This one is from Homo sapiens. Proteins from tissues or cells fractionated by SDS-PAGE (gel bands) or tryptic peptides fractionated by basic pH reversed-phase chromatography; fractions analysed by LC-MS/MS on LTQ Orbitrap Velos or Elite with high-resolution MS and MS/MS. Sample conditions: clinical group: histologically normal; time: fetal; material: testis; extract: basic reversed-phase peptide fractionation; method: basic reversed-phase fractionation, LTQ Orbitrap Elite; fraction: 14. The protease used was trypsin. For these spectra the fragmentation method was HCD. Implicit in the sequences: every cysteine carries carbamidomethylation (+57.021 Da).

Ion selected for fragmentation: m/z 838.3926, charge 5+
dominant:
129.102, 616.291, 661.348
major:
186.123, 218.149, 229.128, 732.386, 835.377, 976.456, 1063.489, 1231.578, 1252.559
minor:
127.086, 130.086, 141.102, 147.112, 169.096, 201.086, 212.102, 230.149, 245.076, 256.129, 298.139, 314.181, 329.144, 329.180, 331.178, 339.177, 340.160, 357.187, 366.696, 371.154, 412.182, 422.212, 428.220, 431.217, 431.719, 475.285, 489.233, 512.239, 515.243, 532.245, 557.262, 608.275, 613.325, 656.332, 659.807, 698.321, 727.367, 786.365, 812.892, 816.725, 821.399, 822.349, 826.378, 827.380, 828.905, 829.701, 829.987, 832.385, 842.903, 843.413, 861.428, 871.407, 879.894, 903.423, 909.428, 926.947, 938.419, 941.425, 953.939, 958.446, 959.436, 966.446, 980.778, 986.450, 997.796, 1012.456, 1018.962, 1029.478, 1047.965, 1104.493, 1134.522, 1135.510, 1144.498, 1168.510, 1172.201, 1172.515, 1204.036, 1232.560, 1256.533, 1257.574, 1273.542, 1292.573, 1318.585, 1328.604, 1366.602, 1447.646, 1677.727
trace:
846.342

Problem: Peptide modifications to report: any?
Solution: Yep: carbamylation on the N-terminus.

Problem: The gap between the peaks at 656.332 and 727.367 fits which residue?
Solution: A difference of 71.035 is observed; it matches alanine (A), residue mass 71.037.

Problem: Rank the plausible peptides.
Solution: (+43.01)-GKQAEVANQETKEDLPAENGETKTEESPASDEAGEKEAK, probability 99%

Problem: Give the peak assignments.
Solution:
129.10 y1-18
661.35 y6
616.29 y12^2
732.39 y7
835.38 y24^3
1063.49 y10
976.46 y9
218.15 y2
1231.58 y12
1252.56 y24^2
229.13 b2
861.43 y8
843.41 y8-18
532.25 y10^2
1134.52 y11
1204.04 y23^2
786.37 b14^2
357.19 b3
958.45 y9-18
366.70 y7^2
298.14 int(PAE)
659.81 y13^2
169.10 int(PA)
339.18 b3-18
340.16 b3-17
842.90 b15^2
147.11 y1
475.29 y4
256.13 int(SPA)
871.41 b24^3
212.10 b2-17
329.14 int(QAE)
371.15 int(PASD)
903.42 y17^2
141.10 int(PA-28)
422.21 y8-18^2
953.94 y18^2
130.09 y1-17
557.26 b5
412.18 int(PAEN)
428.22 b4
201.09 int(AE)
656.33 b6
1677.73 y16
698.32 y20^3
331.18 y6^2
926.95 b17^2
431.72 y8^2+i
230.15 int(TK)
1168.51 y22^2
329.18 y3-18
245.08 int(ED)
727.37 b7
431.22 y8^2
1447.65 y14
986.45 b27^3

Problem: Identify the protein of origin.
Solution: Non-histone chromosomal protein HMG-14 (HMGN1, P05114), residues 60 to 98.

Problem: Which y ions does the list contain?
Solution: y1, y2, y4, y6, y7, y8, y9, y10, y11, y12, y13, y14, y16, y17, y18, y20, y22, y23 and y24.

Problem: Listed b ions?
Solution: b2, b3, b4, b5, b6, b7, b14, b15, b17, b24 and b27.

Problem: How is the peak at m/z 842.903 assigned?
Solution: Identity of m/z 842.903: b15^2 - the first 15 residues (GKQAEVANQETKEDL), charge 2+.